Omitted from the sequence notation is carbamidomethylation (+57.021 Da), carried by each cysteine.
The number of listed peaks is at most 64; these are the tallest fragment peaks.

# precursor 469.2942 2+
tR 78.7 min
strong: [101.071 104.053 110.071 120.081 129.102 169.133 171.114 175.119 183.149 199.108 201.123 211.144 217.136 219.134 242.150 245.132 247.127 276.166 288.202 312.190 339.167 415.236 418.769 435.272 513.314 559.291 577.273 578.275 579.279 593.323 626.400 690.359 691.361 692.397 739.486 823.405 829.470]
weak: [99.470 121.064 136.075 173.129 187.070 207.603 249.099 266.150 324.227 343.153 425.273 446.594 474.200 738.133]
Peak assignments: 175.12 y1 +R | 513.31 y5 | 626.40 y6 +I | 739.49 y7 +L | 418.77 y8^2 +P | 199.11 b2 +TP | 312.19 b3 +L | 425.27 b4 +I | 171.11 a2 | 242.15 int(ALG) | 324.23 int(PLI)
ID: TPLIPALGR
Confidence in the match: secure
Modifications: none
Chemical formula: C43H76N12O11
Share of listed intensity explained: 25%
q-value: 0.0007
Source protein: Mannosyltransferase (Alg12, A0A9J7GRB8)
Location: 16-24
Neutral mass: 936.574 Da

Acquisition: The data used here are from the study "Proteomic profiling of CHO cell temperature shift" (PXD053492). In terms of species, the sample is from Cricetulus griseus. Experimental condition: strain: CHO-K1 (monoclonal antibody producing); material: cells; medium: SFM-II; treatment: 37 °C (no shift). The sample was digested using trypsin. Fragmentation by HCD; spectra measured on Orbitrap Eclipse.